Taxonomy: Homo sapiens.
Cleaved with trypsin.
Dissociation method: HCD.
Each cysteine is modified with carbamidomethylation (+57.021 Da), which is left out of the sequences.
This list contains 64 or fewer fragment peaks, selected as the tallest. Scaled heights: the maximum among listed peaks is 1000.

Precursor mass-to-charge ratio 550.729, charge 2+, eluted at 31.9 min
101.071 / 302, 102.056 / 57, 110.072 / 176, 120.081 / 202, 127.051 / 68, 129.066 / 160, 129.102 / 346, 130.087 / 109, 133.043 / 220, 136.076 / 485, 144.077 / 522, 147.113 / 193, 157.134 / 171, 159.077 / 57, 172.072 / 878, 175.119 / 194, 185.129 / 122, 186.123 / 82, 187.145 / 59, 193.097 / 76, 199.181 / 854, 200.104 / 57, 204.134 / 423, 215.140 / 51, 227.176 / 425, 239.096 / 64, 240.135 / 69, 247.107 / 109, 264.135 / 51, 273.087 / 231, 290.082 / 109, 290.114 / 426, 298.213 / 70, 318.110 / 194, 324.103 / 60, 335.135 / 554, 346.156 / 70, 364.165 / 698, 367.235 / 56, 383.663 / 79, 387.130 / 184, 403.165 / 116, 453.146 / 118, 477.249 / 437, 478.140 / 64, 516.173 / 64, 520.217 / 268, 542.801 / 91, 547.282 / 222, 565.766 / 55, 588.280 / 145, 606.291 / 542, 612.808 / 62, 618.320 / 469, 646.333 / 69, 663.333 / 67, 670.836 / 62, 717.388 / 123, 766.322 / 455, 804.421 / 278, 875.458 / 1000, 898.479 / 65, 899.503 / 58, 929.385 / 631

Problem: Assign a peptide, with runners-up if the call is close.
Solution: [Carbamyl]-QYCELCGK
Match probability: 0.99
Not ruled out: none

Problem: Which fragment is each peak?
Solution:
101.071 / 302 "imm(Q)", 102.056 / 57 "imm(E)", 110.072 / 176 "n/a", 120.081 / 202 "n/a", 127.051 / 68 "n/a", 129.066 / 160 "n/a", 129.102 / 346 "y1-H2O", 130.087 / 109 "y1-NH3", 133.043 / 220 "imm(C(cam))", 136.076 / 485 "imm(Y)", 144.077 / 522 "a1", 147.113 / 193 "y1", 157.134 / 171 "n/a", 159.077 / 57 "n/a", 172.072 / 878 "b1", 175.119 / 194 "n/a", 185.129 / 122 "n/a", 186.123 / 82 "y2-H2O", 187.145 / 59 "n/a", 193.097 / 76 "n/a", 199.181 / 854 "n/a", 200.104 / 57 "n/a", 204.134 / 423 "y2", 215.140 / 51 "n/a", 227.176 / 425 "n/a", 239.096 / 64 "n/a", 240.135 / 69 "n/a", 247.107 / 109 "n/a", 264.135 / 51 "n/a", 273.087 / 231 "n/a", 290.082 / 109 "internal CE", 290.114 / 426 "n/a", 298.213 / 70 "n/a", 318.110 / 194 "b2-NH3", 324.103 / 60 "internal YC", 335.135 / 554 "b2", 346.156 / 70 "y3-H2O", 364.165 / 698 "y3", 367.235 / 56 "n/a", 383.663 / 79 "y6²⁺", 387.130 / 184 "n/a", 403.165 / 116 "internal CEL", 453.146 / 118 "internal YCE", 477.249 / 437 "y4", 478.140 / 64 "b3-NH3", 516.173 / 64 "n/a", 520.217 / 268 "n/a", 542.801 / 91 "n/a", 547.282 / 222 "n/a", 565.766 / 55 "n/a", 588.280 / 145 "y5-H2O", 606.291 / 542 "y5", 612.808 / 62 "n/a", 618.320 / 469 "n/a", 646.333 / 69 "n/a", 663.333 / 67 "n/a", 670.836 / 62 "n/a", 717.388 / 123 "n/a", 766.322 / 455 "y6", 804.421 / 278 "n/a", 875.458 / 1000 "n/a", 898.479 / 65 "n/a", 899.503 / 58 "n/a", 929.385 / 631 "y7"